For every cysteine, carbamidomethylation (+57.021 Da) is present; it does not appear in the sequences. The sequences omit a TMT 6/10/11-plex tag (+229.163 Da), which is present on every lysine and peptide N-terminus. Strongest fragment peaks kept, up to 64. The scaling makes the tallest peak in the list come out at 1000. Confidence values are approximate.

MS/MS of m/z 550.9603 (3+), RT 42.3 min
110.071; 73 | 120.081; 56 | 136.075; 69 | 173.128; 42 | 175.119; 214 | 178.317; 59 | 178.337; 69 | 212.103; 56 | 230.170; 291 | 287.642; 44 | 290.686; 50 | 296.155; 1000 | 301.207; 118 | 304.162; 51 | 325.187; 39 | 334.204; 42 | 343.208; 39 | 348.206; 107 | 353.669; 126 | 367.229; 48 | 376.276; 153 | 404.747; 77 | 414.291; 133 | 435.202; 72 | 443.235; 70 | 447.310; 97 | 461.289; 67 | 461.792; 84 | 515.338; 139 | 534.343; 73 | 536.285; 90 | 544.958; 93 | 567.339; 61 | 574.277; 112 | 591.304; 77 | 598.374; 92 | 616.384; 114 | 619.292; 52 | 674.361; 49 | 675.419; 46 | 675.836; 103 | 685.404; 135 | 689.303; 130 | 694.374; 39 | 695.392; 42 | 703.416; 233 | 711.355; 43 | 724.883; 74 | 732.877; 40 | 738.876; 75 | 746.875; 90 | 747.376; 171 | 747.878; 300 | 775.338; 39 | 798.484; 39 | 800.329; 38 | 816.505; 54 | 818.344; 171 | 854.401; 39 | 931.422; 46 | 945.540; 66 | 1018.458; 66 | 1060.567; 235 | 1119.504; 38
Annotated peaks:
175.119,y1
230.170,intact tag
287.642,y4-NH3^2+
296.155,y4^2+
301.207,b1
304.162,y2
353.669,y5^2+
414.291,b2
443.235,y3-NH3
515.338,b3
544.958,parent-H2O^3+
574.277,y4-NH3
591.304,y4
598.374,b4-H2O
616.384,b4
619.292,y10^2+
674.361,b10^2+
675.419,a5
675.836,y11^2+
685.404,b5-H2O
689.303,y5-NH3
703.416,b5
738.876,b11^2+
798.484,b6-H2O
816.505,b6
818.344,y6-NH3
931.422,y7-NH3
945.540,b7
1018.458,y8-NH3
1060.567,b8
1119.504,y9-NH3
Interpretation: ALTTSLEDMRER (confidence 0.99)
PTMs: only the fixed ones | Chemical formula: C65[13C]4H120N19[15N]O24S | Calculated monoisotopic mass: 1649.8610 Da | Precursor mass error: -1.1 ppm | Matched intensity: 63% | Source protein: C-1-tetrahydrofolate synthase, cytoplasmic (MTHFD1, P11586) | Position in protein: 574-585 | Taxon: Homo sapiens | Precursor neutral mass: 1649.859 Da | Order not fixed by the main ion series: M9-R10

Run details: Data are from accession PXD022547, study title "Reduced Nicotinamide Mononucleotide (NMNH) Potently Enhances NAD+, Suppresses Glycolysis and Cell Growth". organism=Homo sapiens. The study tests whether reduced nicotinamide mononucleotide (NMNH) raises NAD+ and NADH more strongly than NMN and how it affects glycolysis, the TCA cycle and cell growth. Proteomics of human cultured cells treated with NMNH or control used TMT sixplex labelling, so each run holds a mix of conditions, apparently split into HPLC fractions. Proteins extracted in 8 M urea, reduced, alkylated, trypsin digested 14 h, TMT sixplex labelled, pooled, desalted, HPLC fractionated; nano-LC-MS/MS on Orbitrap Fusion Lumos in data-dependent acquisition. Sample conditions: material: cultured cells. Proteins were cut into peptides with trypsin. The mass spectrometer used was Orbitrap Fusion Lumos, with HCD as the fragmentation method.